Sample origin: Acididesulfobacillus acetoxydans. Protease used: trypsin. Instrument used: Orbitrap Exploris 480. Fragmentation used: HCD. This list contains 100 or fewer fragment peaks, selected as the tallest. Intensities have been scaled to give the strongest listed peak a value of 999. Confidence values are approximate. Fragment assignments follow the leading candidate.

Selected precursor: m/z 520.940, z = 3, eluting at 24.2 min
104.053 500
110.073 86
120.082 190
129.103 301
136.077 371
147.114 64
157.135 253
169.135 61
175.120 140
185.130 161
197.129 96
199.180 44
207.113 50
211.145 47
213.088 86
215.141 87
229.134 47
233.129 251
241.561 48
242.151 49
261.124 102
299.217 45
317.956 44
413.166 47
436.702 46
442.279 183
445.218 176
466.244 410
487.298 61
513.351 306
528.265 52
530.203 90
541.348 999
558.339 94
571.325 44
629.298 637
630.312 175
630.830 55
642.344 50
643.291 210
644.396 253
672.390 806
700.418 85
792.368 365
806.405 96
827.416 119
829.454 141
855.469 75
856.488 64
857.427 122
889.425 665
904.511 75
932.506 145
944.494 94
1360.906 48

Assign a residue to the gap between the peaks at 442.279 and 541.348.
gap=99.069; residue=valine (V); residue mass=99.068

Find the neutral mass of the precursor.
The m/z less the proton mass (1.00728), all multiplied by 3, is 1559.798 Da.

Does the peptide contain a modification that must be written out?
The answer is no.

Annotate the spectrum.
175.12 (y1); 466.24 (y4); 792.37 (y6); 889.43 (y7); 445.22 (y7++); 442.28 (b4); 541.35 (b5); 672.39 (b6); 932.51 (b8); 436.70 (y7-NH3++); 513.35 (a5); 644.40 (a6); 904.51 (a8); 197.13 (internal-IT-H2O); 215.14 (internal-IT); 233.13 (internal-PY-CO); 261.12 (internal-PY); 104.05 (Imm-M); 136.08 (Imm-Y)

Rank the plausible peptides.
- RITAVMPYYGYAR (99%)